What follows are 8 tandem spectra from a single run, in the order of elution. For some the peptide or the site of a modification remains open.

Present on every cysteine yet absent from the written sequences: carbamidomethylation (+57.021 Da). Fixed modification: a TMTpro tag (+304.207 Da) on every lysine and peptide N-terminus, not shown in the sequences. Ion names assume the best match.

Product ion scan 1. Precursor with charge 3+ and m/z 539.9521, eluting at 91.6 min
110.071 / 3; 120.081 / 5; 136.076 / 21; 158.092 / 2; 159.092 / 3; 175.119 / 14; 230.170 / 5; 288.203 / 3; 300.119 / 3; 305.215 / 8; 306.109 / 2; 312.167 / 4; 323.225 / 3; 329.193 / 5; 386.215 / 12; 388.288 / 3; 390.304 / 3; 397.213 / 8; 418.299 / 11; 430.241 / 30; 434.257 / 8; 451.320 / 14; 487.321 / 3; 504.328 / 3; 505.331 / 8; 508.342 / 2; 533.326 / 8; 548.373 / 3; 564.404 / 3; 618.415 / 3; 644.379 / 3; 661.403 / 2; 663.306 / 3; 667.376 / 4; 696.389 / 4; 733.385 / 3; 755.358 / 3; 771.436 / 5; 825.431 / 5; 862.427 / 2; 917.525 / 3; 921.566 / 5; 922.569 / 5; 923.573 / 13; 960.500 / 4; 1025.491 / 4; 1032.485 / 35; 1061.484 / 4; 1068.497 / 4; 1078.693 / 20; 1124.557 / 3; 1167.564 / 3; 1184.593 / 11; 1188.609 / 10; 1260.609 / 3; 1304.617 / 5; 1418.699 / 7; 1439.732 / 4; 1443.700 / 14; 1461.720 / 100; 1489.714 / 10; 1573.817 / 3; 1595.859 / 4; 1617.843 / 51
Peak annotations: 1617.843 is precursor, 430.241 is y4, 136.076 is imm. Y, 175.119 is y1, 1184.593 is y10, 1188.609 is b7, 434.257 is b1, 505.331 is a2, 305.215 is cleaved tag, 533.326 is b2, 329.193 is y3, 771.436 is y7, 696.389 is b3, 312.167 is y3-NH3, 960.500 is b5, 1068.497 is y9-NH3, 1167.564 is y10-NH3, 158.092 is y1-NH3
Match: EVYELLDTPGR plus a sodium ion in place of a proton (+21.982 Da), site not determined (fairly high)

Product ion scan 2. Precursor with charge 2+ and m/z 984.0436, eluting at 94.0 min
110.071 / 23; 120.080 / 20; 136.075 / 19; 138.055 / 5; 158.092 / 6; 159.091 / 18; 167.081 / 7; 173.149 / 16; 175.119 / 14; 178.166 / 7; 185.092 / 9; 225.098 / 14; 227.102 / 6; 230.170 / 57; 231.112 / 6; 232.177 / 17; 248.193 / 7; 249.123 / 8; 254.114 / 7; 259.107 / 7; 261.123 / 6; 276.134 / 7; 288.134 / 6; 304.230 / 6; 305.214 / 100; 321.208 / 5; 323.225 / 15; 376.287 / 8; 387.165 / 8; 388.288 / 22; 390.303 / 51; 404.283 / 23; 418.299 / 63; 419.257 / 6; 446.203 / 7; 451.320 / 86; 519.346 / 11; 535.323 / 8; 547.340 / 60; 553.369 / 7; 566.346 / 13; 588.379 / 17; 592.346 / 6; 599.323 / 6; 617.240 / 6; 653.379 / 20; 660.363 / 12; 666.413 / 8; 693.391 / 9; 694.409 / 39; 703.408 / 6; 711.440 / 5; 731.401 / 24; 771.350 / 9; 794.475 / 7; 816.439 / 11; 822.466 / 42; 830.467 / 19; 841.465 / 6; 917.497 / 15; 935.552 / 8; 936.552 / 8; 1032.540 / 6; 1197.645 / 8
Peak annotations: 305.214 is cleaved tag, 451.320 is y1, 418.299 is b1, 547.340 is b2, 390.303 is a1, 822.466 is b4, 694.409 is b3, 120.080 is imm. F, 653.379 is y3, 136.075 is imm. Y, 917.497 is y5, 566.346 is y2, 519.346 is a2, 816.439 is y4, 936.552 is b5 M+1, 935.552 is b5, 666.413 is a3, 794.475 is a4, 276.134 is internal FQ
Match: IEFQLNTYSDK selected as M+1 (high)

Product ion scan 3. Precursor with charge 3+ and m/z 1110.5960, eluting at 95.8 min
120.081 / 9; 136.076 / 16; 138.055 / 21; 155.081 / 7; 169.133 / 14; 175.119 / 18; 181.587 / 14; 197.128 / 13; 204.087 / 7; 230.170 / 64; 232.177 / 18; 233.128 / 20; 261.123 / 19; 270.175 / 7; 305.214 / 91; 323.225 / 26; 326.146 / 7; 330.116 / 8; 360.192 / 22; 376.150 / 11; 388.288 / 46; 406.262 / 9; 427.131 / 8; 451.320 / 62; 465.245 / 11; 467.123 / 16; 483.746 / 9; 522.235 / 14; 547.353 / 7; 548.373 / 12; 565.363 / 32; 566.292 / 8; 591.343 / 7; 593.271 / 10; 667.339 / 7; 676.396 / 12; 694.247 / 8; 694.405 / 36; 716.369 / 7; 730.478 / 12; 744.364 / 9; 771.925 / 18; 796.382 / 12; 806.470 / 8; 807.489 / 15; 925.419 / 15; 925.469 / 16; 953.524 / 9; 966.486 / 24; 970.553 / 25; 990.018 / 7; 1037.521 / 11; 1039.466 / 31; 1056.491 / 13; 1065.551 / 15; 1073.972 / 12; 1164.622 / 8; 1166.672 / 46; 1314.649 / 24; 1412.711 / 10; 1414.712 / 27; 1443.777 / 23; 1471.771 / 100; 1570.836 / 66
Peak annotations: 1471.771 is b7, 305.214 is cleaved tag, 1570.836 is b8, 451.320 is y1, 1166.672 is y7, 694.405 is y3, 565.363 is y2, 1039.466 is b6, 970.553 is y5, 1443.777 is a7, 360.192 is internal VPY, 233.128 is internal PY-CO, 261.123 is internal PY, 136.076 is imm. Y, 925.419 is b5, 807.489 is y4, 522.235 is internal PYFN, 169.133 is internal VP-CO, 197.128 is internal VP, 676.396 is y3-H2O, 796.382 is b4, 465.245 is b1, 1037.521 is b12-H2O(2+), 593.271 is internal PYFNA, 120.081 is imm. F, 953.524 is y5-NH3, 566.292 is b2, 667.339 is b3, 547.353 is y2-H2O
Match: CTTEENKVPYFNAPVYLENK selected as M+1 (high)

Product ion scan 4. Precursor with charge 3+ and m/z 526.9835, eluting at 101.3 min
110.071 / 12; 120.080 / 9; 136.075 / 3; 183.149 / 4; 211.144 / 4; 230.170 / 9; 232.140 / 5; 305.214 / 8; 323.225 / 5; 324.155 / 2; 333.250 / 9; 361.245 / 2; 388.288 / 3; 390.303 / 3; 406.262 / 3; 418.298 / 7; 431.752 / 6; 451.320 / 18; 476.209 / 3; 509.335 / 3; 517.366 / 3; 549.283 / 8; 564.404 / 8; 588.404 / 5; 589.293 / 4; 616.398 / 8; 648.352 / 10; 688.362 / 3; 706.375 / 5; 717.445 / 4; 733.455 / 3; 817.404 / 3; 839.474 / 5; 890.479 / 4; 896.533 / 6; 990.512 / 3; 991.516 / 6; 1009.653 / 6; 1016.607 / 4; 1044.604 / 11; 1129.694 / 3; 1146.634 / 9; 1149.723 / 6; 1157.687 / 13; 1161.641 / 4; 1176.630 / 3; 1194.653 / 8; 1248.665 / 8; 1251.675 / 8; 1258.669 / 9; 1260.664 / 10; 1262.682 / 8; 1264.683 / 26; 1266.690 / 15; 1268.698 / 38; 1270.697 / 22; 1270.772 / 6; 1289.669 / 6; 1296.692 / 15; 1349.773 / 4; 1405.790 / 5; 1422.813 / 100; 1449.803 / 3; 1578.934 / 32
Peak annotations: 1578.934 is precursor, 451.320 is y1, 120.080 is imm. F, 564.404 is y2, 305.214 is cleaved tag, 418.298 is b1, 431.752 is y4(2+), 588.404 is b3, 1161.641 is y7, 717.445 is b4, 517.366 is b2, 390.303 is a1
Match: IVAEEFLK + a sodium ion in place of a proton (+21.982 Da) (site open) (low)

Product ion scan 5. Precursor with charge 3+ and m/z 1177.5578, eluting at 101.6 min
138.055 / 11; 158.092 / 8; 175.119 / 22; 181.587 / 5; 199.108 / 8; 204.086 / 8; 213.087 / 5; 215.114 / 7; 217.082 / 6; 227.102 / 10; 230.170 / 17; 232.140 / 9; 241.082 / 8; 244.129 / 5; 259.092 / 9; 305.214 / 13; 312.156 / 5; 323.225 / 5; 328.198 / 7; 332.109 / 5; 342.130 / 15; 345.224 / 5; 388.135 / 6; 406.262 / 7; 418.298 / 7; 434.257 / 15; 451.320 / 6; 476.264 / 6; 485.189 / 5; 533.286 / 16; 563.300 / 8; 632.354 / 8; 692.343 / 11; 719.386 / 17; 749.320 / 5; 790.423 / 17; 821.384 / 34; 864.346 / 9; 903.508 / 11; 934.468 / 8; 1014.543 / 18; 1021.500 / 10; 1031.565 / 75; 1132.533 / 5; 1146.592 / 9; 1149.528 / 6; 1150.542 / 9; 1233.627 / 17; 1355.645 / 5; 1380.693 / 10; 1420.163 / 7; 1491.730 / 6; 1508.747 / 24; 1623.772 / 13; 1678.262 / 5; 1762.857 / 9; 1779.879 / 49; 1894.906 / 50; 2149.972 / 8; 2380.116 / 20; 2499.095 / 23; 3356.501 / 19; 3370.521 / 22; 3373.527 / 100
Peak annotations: 1031.565 is y10, 1894.906 is y17, 1779.879 is y16, 821.384 is b4, 1508.747 is y14, 2499.095 is b18, 175.119 is y1, 2380.116 is y21, 1014.543 is y10-NH3, 719.386 is y7, 790.423 is y8, 1233.627 is y12, 533.286 is y5, 434.257 is b1, 1623.772 is y15, 305.214 is cleaved tag, 692.343 is b3, 903.508 is y9, 1380.693 is y13, 1021.500 is b6, 259.092 is internal EE, 1762.857 is y16-NH3, 1150.542 is b7, 1146.592 is y11, 232.140 is y2, 241.082 is internal EE-H2O, 632.354 is y6, 563.300 is b2, 934.468 is b5, 2149.972 is b15, 158.092 is y1-NH3, 328.198 is y3-NH3, 215.114 is y2-NH3, 406.262 is a1, 1491.730 is y14-NH3, 388.135 is internal EEE, 476.264 is y4, 217.082 is internal SE, 1132.533 is b7-H2O, 1678.262 is b27(2+), 244.129 is internal SVG, 345.224 is y3
Match: EEEEISELQEDDRDQFSDQLASVGMLGR selected as M+1 (high)

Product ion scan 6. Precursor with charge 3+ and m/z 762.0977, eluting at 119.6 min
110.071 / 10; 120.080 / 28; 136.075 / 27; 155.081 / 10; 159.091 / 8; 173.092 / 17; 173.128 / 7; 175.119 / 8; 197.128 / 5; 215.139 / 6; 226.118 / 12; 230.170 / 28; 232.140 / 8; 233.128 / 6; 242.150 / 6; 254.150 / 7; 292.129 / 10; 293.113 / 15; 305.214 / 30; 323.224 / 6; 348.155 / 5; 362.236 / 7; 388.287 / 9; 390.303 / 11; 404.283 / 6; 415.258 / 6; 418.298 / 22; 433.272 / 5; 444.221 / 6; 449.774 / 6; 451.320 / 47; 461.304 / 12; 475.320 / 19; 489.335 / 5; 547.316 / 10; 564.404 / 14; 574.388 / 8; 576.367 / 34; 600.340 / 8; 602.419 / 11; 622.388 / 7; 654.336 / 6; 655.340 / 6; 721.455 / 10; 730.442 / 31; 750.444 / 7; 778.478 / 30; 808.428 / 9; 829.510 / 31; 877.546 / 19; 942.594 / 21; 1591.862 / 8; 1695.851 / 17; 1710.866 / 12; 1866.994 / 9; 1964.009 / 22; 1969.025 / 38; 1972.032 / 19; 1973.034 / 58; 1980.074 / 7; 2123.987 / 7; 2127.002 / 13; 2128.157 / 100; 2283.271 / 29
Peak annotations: 451.320 is y1, 305.214 is cleaved tag, 120.080 is imm. F, 418.298 is b1, 475.320 is b2, 390.303 is a1, 1866.994 is y15, 1591.862 is y12, 622.388 is b3, 750.444 is b5
Match: LGFAGVVQEISFGTTK with a sodium ion in place of a proton (+21.982 Da); the site is not settled (low)

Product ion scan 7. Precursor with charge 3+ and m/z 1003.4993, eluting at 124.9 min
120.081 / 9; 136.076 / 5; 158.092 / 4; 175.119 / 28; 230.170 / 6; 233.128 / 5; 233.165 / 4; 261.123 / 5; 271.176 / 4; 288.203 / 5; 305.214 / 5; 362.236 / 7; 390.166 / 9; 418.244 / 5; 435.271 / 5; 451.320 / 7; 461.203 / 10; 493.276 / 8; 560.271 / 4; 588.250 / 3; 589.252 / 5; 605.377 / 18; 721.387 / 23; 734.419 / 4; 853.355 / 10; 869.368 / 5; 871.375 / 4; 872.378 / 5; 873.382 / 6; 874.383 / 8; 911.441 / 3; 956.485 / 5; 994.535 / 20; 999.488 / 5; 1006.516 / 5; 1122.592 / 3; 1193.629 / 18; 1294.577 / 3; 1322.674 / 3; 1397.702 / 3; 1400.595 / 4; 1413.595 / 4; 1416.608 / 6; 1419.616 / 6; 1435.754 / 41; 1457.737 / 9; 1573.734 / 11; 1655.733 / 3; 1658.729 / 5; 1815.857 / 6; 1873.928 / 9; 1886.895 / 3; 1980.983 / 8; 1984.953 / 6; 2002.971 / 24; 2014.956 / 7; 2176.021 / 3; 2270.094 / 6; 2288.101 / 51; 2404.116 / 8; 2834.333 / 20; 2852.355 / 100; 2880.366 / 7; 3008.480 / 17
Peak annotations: 2288.101 is y20, 1435.754 is y12, 175.119 is y1, 2002.971 is y17, 721.387 is b4, 994.535 is y8, 1193.629 is y10, 605.377 is y5, 3008.480 is precursor, 1573.734 is b12, 461.203 is internal PYEA, 1873.928 is y16, 120.081 is imm. F, 390.166 is internal PYE, 2404.116 is b19, 493.276 is b2, 362.236 is b1, 2014.956 is b16, 1815.857 is b14, 2270.094 is y20-H2O, 1984.953 is y17-H2O, 1006.516 is b7, 288.203 is y2, 233.128 is internal PY-CO, 261.123 is internal PY, 435.271 is y3, 418.244 is y3-NH3, 305.214 is cleaved tag, 136.076 is imm. Y, 158.092 is y1-NH3, 734.419 is y6, 271.176 is y2-NH3, 560.271 is internal PYEAV, 1322.674 is y11, 1122.592 is y9, 1886.895 is b15
Match: GMLDIGDESLTDLEAQPYEAVFLR and a sodium ion in place of a proton (+21.982 Da), position not fixed by the fragments (fairly high)

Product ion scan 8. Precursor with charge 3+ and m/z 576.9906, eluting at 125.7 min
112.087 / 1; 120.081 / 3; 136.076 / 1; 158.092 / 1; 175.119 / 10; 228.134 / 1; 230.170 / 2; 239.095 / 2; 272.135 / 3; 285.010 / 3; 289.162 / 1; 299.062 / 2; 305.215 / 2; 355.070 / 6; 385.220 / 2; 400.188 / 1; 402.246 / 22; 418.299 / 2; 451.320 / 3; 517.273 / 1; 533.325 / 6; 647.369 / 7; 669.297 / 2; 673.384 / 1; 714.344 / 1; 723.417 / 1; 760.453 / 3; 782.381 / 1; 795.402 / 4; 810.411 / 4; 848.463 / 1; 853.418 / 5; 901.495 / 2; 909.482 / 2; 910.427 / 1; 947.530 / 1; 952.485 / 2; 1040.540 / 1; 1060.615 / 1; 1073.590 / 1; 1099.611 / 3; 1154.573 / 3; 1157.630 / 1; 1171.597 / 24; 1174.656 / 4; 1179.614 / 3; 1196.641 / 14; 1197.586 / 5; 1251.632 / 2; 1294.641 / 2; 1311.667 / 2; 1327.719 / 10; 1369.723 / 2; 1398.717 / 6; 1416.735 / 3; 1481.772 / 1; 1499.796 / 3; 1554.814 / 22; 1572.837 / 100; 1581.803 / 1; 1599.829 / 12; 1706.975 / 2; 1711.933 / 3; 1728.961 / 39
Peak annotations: 1728.961 is precursor, 402.246 is y3, 175.119 is y1, 1327.719 is b9, 1174.656 is y10, 272.135 is y2-NH3, 120.081 is imm. F, 1294.641 is y11-NH3, 418.299 is b1, 385.220 is y3-NH3, 1311.667 is y11, 305.215 is cleaved tag, 517.273 is y4, 848.463 is y7, 1060.615 is y9, 158.092 is y1-NH3, 289.162 is y2, 947.530 is y8, 1157.630 is y10-NH3, 112.087 is imm. R-NH3
Match: LDNLVAIFDINR and a sodium ion in place of a proton (+21.982 Da), position not fixed by the fragments (fairly high)

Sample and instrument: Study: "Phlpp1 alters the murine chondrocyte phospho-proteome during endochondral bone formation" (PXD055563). Species sampled: Mus musculus. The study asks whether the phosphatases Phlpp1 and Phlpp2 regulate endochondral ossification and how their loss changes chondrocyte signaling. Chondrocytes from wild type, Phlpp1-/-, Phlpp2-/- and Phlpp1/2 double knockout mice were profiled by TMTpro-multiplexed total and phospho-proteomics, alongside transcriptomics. Conditions of this sample: material: chondrocytes; extract: total protein (unenriched); fraction: 08. Proteins were proteolysed with trypsin. For these measurements the instrument was Orbitrap Fusion Lumos.